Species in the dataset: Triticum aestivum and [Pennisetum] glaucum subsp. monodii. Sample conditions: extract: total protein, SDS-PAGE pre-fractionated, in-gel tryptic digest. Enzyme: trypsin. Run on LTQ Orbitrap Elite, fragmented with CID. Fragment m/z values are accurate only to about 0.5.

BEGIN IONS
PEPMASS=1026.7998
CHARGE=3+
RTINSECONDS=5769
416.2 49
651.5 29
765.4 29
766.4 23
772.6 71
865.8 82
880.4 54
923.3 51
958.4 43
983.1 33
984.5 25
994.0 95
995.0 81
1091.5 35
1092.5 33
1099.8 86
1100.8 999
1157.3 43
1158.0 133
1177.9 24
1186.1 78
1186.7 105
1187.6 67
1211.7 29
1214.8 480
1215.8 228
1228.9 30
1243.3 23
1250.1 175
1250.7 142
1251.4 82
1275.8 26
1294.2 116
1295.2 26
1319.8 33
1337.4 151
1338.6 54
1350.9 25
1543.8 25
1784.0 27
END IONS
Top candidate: YLESSAGGDPDAADADAEDEADRLLDQIR (confidence 0.99)
Modified residues: none
Chemical formula: C126H196N36O54
Matched intensity: 43%
Bonds covered: 14 of 28
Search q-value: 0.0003
Neutral mass: 3077.378 Da
Ion assignments: y3 = 416.2 | b6 = 651.5 | b8 = 765.4 | y13++ = 772.6 | y15++ = 865.8 | b9 = 880.4 | y16++ = 923.3 | y17++ = 958.4 | y18++ = 994.0 | y9 = 1099.8 | y21++ = 1158.0 | y22++ = 1186.1 | y10-NH3 = 1211.7 | y23++ = 1214.8 | y10 = 1228.9 | y24++ = 1250.1 | y26++ = 1337.4 | y13 = 1543.8